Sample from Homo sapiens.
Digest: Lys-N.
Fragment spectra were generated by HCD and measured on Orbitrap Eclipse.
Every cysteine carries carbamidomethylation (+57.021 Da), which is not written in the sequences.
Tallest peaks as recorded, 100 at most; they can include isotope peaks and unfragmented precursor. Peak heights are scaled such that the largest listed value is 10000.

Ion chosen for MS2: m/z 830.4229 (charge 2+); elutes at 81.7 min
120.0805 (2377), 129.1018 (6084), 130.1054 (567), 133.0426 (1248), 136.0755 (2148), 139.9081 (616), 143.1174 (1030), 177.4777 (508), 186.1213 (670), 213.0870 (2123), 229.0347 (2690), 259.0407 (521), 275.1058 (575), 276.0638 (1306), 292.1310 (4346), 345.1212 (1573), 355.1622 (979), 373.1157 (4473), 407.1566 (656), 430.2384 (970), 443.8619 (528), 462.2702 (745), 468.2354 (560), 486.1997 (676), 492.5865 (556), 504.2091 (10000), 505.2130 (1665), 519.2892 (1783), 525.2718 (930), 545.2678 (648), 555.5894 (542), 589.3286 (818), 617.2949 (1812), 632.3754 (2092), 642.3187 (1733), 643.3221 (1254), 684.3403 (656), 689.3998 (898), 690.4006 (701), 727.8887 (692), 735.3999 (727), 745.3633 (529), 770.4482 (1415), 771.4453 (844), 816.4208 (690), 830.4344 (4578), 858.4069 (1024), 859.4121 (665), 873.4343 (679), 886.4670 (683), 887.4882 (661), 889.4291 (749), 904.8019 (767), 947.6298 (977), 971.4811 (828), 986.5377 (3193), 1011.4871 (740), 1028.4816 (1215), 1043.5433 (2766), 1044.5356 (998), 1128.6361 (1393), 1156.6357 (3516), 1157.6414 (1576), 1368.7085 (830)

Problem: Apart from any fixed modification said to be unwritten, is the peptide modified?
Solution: No, nothing to report.

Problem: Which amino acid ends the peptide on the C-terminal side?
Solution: Leucine or isoleucine, symbol L/I.

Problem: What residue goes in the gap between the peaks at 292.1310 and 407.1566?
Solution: The spacing of 115.0256 matches aspartate (D), whose residue mass is 115.0269.

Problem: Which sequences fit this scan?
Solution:
1) AVKGYLGPEQLPDCL (0.99)

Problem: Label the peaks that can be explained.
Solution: 504.2091 (y(4)) | 373.1157 (internal-PDC) | 292.1310 (y(2)) | 1156.6357 (b(11)) | 1043.5433 (b(10)) | 136.0755 (imm. Y) | 213.0870 (internal-PD) | 632.3754 (b(6)) | 617.2949 (y(5)) | 519.2892 (b(5)) | 505.2130 (y(4) isotope) | 1157.6414 (b(11) isotope) | 1128.6361 (a(11)) | 276.0638 (internal-DC) | 133.0426 (imm. C(cam)) | 1028.4816 (y(9)) | 143.1174 (a(2)) | 355.1622 (internal-PEQ) | 689.3998 (b(7)) | 1368.7085 (b(13)) | 462.2702 (internal-KGYL) | 690.4006 (b(7) isotope) | 486.1997 (y(4)-H2O) | 186.1213 (internal-KG) | 407.1566 (y(3)) | 745.3633 (y(6))

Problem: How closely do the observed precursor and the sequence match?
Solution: The computed m/z is 830.4242; the error is therefore -1.5 ppm.

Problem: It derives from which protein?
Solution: Malate dehydrogenase, mitochondrial (MDH2, P40926), residues 76 to 90.

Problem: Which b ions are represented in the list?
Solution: b5, b6, b7, b10, b11 and b13.

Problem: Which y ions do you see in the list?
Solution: y2, y3, y4, y5, y6 and y9.